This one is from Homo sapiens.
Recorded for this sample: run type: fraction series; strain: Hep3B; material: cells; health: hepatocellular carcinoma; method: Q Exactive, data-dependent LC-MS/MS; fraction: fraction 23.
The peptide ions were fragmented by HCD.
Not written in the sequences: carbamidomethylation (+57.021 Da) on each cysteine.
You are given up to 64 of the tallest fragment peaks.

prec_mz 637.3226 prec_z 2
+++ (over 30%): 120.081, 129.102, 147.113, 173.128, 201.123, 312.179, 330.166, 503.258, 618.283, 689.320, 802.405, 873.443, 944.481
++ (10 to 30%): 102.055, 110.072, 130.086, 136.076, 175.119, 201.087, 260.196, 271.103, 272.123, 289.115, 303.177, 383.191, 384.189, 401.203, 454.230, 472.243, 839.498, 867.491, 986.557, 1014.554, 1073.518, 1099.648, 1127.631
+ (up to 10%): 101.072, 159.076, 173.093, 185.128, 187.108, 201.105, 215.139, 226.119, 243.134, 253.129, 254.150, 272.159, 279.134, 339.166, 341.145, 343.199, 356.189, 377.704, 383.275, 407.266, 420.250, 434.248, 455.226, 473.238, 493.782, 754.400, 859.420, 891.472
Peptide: SLQ[Deamidated]AAIADAEQR
Reliability: confident, 99%
Lower-ranked matches: none close
Formula: C52H88N16O21; Calculated mass: 1272.6310 Da; Share of listed intensity explained: 60%; Bonds covered: 9 of 11; Neutral mass: 1272.631 Da; Residues whose order the peaks leave open: S1-L2, A9-E10
Assignments:
ion	m/z
Q immonium	101.072
E immonium	102.055
int. Q[Deamidated]A-CO	173.093
a2	173.128
y1	175.119
int. AI	185.128
int. Q[Deamidated]A	201.087
b2	201.123
int. LQ[Deamidated]-CO	215.139
int. LQ[Deamidated]	243.134
int. Q[Deamidated]AA	272.123
y2	303.177
b3	330.166
b4-H2O	383.191
b4	401.203
b5-H2O	454.230
b5	472.243
y4	503.258
y5	618.283
y6	689.320
y7	802.405
y8	873.443
y9	944.481
y10	1073.518